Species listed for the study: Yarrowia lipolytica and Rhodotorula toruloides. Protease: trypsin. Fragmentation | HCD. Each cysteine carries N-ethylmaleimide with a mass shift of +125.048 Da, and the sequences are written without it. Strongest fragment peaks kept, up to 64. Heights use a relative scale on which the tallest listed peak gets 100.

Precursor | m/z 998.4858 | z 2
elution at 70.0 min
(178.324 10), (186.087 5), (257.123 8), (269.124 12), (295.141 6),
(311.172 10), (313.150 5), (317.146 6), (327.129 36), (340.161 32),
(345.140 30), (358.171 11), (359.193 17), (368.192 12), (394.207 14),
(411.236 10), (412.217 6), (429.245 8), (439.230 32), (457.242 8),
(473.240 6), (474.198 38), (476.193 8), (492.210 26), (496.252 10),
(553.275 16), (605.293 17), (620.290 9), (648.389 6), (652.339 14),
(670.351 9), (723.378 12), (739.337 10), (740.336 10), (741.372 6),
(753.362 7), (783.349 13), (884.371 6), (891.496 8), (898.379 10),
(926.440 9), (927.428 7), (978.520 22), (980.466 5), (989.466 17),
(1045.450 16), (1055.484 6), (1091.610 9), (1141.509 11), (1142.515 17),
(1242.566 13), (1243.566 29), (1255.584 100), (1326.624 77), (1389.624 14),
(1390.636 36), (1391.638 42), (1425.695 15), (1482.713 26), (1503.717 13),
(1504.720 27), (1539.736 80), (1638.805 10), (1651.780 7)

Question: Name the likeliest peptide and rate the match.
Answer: AGGATVGGVAPIFDYDETAGK
Certainty: very strong
Other candidates: none close

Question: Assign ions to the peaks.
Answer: 620.290 [y(6)] | 783.349 [y(7)] | 898.379 [y(8)] | 1045.450 [y(9)] | 1255.584 [y(11)] | 1326.624 [y(12)] | 1425.695 [y(13)] | 1482.713 [y(14)] | 1539.736 [y(15)] | 1638.805 [y(16)] | 186.087 [b(3)] | 257.123 [b(4)] | 358.171 [b(5)] | 457.242 [b(6)] | 670.351 [b(9)] | 359.193 [y(4)-17] | 1141.509 [y(10)-17] | 340.161 [b(5)-18] | 439.230 [b(6)-18] | 496.252 [b(7)-18] | 553.275 [b(8)-18] | 652.339 [b(9)-18] | 723.378 [b(10)-18] | 429.245 [a(6)] | 473.240 [int. PIFD]

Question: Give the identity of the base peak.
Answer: That's y(11) at m/z 1255.584, in other words the last 11 residues (PIFDYDETAGK), charge 1+.

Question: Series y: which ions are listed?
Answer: y6, y7, y8, y9, y11, y12, y13, y14, y15 and y16.

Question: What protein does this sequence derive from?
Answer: DUF803 domain membrane protein (FGENESH: predicted gene_10.272, A0A0K3CIT2, Rhodotorula toruloides), residues 811 to 831; number of other genes with the same peptide: 2.